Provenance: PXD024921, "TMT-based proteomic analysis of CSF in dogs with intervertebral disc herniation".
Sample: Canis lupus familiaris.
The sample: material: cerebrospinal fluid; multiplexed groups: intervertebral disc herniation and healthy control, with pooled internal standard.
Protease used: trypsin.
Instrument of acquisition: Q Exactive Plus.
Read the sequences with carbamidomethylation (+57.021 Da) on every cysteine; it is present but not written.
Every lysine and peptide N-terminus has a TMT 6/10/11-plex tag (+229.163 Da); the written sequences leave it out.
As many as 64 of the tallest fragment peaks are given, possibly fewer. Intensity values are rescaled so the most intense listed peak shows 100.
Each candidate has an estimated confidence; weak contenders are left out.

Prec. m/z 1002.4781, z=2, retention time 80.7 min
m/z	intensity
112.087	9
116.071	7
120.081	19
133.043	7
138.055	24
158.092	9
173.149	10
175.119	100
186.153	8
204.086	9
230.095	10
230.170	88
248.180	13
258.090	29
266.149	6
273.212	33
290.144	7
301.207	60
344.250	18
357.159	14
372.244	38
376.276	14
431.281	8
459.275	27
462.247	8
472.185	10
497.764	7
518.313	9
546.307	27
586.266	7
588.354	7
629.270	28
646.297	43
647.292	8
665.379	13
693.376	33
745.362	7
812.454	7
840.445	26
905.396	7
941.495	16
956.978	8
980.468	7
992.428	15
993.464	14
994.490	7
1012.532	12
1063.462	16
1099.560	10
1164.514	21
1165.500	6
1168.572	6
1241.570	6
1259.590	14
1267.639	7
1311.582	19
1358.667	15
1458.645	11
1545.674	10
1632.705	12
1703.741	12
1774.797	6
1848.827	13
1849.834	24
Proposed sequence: AASSFFTASCVPCVDR
Estimated confidence: very strong
Other contenders: none
Modified residues: only the fixed ones
Elemental formula: C83[13C]4H135N22[15N]O27S2
Precursor mass error: -1.4 ppm
Intensity explained: 81%
Ion assignments: 175.12 = y1, 290.14 = y2, 646.30 = y5, 745.36 = y6, 905.40 = y7, 992.43 = y8, 1063.46 = y9, 1164.51 = y10, 1311.58 = y11, 1458.65 = y12, 1545.67 = y13, 1632.71 = y14, 1703.74 = y15, 301.21 = b1, 372.24 = b2, 459.28 = b3, 546.31 = b4, 693.38 = b5, 840.45 = b6, 941.50 = b7, 1012.53 = b8, 1099.56 = b9, 1259.59 = b10, 1358.67 = b11, 158.09 = y1-NH3, 629.27 = y5-NH3, 647.29 = y11-H2O++, 1241.57 = b10-H2O, 273.21 = a1, 344.25 = a2, 431.28 = a3, 518.31 = a4, 665.38 = a5, 812.45 = a6, 993.46 = p-H2O++, 230.10 = internal PC-CO, 258.09 = internal PC, 357.16 = internal CVP, 472.19 = internal PCVD, 112.09 = Imm-R-NH3, 120.08 = Imm-F, 133.04 = Imm-C(cam), 230.17 = intact tag